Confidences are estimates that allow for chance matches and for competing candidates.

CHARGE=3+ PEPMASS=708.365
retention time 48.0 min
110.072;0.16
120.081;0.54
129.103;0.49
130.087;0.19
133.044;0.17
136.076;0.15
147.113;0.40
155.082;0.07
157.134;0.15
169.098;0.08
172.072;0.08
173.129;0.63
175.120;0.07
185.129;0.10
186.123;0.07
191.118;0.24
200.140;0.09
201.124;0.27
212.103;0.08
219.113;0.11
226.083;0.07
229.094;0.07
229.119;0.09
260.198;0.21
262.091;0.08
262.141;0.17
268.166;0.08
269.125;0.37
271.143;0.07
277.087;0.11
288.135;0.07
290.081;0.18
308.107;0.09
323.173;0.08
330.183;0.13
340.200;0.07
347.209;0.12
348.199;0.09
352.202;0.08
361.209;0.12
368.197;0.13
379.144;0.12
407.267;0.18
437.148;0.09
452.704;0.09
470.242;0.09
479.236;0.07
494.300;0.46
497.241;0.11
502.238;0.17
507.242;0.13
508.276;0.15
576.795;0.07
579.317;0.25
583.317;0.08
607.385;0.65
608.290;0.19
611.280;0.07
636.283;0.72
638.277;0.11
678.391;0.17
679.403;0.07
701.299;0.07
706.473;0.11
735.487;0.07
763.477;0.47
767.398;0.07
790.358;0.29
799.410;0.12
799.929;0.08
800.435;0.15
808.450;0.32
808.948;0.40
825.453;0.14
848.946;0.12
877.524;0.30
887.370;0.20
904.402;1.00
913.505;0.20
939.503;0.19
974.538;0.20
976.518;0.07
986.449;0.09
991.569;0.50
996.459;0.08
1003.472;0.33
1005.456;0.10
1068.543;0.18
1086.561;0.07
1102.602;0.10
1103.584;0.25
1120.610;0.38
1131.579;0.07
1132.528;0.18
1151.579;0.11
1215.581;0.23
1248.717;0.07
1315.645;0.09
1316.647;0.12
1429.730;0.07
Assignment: KAFC[Carbamidomethyl]EPGNVENNGVLSFIK (prob. 0.90)
Calculated monoisotopic mass: 2122.0517 Da
Intensity explained: 60%
Backbone bonds with an ion: 15 of 18
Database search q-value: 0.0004
Protein match: Tyrosine--tRNA ligase, cytoplasmic (YARS1, P54577)
Organism: Homo sapiens
Precursor neutral mass: 2122.073 Da
Order not fixed by the main ion series: K1-A2, P6-G7, G13-V14
Identified fragments: {"904.402": "b(8)", "636.283": "b(5)", "607.385": "y(5)", "120.081": "immonium F", "991.569": "y(9)", "129.103": "y(1)-18", "763.477": "y(7)", "494.300": "y(4)", "147.113": "y(1)", "1120.610": "y(10)", "269.125": "int PGN", "1003.472": "b(9)", "877.524": "y(8)", "790.358": "b(7)", "1103.584": "y(10)-17", "191.118": "int AF-28", "260.198": "y(2)", "887.370": "b(8)-17", "974.538": "y(9)-17", "130.087": "y(1)-17", "608.290": "a(5)", "290.081": "int C[Carbamidomethyl]E", "407.267": "y(3)", "133.044": "immonium C(cam)", "502.238": "b(9)^2", "368.197": "int PGNV", "507.242": "b(4)", "330.183": "b(3)-17", "379.144": "int AFC[Carbamidomethyl]", "347.209": "b(3)", "219.113": "int AF", "497.241": "int PGNVE", "1102.602": "y(10)-18", "229.119": "int VE", "437.148": "int FC[Carbamidomethyl]E", "452.704": "b(8)^2", "308.107": "int FC[Carbamidomethyl]", "986.449": "b(9)-17", "200.140": "b(2)", "172.072": "int GN", "155.082": "int PG", "611.280": "int PGNVEN", "229.094": "int NN", "271.143": "int GNV"}
Probable co-eluting peptide: TVM[Oxidation]ENFVAFVDK/2 at m/z 708.34, with b(2) 201.124, y(2) 262.141, y(3) 361.209, y(4) 508.276, y(5) 579.317, y(7) 825.453, y(8) 939.503, y(9) 1068.543, y(10) 1215.581

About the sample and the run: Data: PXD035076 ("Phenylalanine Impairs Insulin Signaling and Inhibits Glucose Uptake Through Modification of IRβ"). The material is from Homo sapiens. Recorded for this sample: strain: HepG2; material: cells; genotype: ectopic expression of FLAG-tagged insulin receptor; extract: anti-FLAG immunoprecipitation of insulin receptor, on-bead trypsin digest. The protease used was trypsin. Mass spectrometer: Orbitrap Fusion Lumos. Fragmentation method: HCD.